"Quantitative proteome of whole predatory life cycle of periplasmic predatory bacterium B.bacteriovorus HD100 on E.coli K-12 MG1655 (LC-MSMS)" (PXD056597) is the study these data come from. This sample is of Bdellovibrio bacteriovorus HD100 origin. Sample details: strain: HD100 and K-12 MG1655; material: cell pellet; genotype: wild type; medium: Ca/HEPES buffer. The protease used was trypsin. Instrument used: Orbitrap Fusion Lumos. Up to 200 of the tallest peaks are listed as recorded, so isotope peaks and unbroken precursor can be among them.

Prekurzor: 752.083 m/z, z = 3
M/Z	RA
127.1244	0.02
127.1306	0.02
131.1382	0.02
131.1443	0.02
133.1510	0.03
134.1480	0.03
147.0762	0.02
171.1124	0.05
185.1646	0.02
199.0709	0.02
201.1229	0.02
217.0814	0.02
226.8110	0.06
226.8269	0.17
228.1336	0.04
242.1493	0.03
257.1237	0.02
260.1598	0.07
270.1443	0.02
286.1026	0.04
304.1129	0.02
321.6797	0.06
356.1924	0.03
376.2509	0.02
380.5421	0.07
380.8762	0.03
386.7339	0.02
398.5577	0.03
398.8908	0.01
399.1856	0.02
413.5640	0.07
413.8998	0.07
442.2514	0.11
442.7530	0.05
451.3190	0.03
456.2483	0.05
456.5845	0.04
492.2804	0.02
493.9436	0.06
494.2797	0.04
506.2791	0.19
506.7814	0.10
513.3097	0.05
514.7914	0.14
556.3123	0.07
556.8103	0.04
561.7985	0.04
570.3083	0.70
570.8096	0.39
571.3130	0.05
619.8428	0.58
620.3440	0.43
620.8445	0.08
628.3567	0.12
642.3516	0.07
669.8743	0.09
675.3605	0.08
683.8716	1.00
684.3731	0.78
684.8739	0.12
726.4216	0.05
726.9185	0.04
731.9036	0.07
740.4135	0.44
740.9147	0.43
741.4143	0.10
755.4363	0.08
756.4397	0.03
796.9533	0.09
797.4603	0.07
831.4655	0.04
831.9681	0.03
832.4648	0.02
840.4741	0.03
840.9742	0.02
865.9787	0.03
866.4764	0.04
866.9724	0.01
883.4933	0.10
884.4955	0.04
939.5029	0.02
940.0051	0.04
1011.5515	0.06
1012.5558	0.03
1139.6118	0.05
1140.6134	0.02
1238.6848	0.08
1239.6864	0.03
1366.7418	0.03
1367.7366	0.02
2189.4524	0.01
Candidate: [TMTpro]-AHELQQQVQILSSEVLGA
Chance of being right: 0.99
Could also be: -
Theoretical neutral mass: 2253.2290 Da
Explained intensity: 83%
Protein's organism: Bdellovibrio bacteriovorus
Order taken from the database: S13-V15, G17-A18
Identified fragments:
ion	m/z
b9++	683.8716
b9++ M+1	684.3731
b7++	570.3083
b8++	619.8428
b10++	740.4135
b10++ M+1	740.9147
b8++ M+1	620.3440
b7++ M+1	570.8096
b6++	506.2791
b9++ M+2	684.8739
b5++	442.2514
b10++ M+2	741.4143
b6++ M+1	506.7814
b5	883.4933
b11++	796.9533
b9-NH3++	675.3605
b8++ M+2	620.8445
b8	1238.6848
b4	755.4363
b11++ M+1	797.4603
y3	260.1598
b3	642.3516
b10-NH3++	731.9036
b3++	321.6797
b6	1011.5515
b5++ M+1	442.7530
b7++ M+2	571.3130
b2	513.3097
int LG	171.1124
b7	1139.6118
b7-NH3++	561.7985
b12-H2O++	831.4655
y17++	940.0051
b5 M+1	884.4955
int QV	228.1336
int SSE-H2O	286.1026
b4 M+1	756.4397
int QQV	356.1924
b8 M+1	1239.6864
b6 M+1	1012.5558
b9	1366.7418
reporter	133.1510
y3-H2O	242.1493
reporter	134.1480
b12-H2O++ M+1	831.9681
b12++	840.4741
b12-H2O++ M+2	832.4648
b7 M+1	1140.6134
int SE-H2O	199.0709
int QQ	257.1237
int LS	201.1229
y2	147.0762
reporter	131.1443
int SE	217.0814
int SSE	304.1129
b12++ M+1	840.9742
b9 M+1	1367.7366
reporter	127.1244
reporter	131.1382
b1	376.2509
b14-H2O++	939.5029
reporter	127.1306